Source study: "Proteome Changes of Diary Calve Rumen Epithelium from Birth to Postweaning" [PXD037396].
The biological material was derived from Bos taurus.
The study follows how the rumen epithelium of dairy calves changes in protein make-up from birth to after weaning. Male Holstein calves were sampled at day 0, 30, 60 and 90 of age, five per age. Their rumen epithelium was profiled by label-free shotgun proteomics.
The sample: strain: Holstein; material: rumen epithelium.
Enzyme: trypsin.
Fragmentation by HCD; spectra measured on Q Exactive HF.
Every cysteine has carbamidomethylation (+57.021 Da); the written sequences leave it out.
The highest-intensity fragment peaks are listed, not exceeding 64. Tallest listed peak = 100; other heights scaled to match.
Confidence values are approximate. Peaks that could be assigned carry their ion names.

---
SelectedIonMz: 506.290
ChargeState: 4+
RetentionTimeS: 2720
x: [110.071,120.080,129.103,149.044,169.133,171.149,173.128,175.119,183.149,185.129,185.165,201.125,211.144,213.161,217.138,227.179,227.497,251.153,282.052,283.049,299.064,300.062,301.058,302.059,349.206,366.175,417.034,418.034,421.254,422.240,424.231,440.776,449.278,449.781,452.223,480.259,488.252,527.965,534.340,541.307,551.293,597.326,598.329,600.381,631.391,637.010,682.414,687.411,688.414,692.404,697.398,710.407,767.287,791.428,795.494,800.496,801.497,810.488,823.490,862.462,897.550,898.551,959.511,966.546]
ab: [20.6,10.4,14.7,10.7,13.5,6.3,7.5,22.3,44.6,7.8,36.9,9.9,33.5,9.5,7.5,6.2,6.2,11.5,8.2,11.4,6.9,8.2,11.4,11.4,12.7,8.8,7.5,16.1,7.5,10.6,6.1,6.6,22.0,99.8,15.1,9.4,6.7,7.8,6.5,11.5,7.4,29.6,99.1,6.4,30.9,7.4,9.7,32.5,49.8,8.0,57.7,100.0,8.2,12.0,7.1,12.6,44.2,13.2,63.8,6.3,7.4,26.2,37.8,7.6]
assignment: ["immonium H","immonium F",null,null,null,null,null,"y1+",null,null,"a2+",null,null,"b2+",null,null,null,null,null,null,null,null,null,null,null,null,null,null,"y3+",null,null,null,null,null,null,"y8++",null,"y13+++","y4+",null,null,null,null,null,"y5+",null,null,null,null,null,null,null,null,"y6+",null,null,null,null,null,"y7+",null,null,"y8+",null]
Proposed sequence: IVVEHLIMKPACPLFVR 0.99
Modified residues: only the fixed ones | Elemental formula: C94H156N24O21S2 | Calculated monoisotopic mass: 2021.1318 Da | Source protein: Transmembrane protein 33 (TMEM33, A0ABI0P2V6) | Position in protein: 213-229
Likely co-fragmented peptide: IPLSQLLAR (2+, m/z 505.82): 211.144 b2+; 600.381 y5+; 687.411 y6+; 800.496 y7+; 897.550 y8+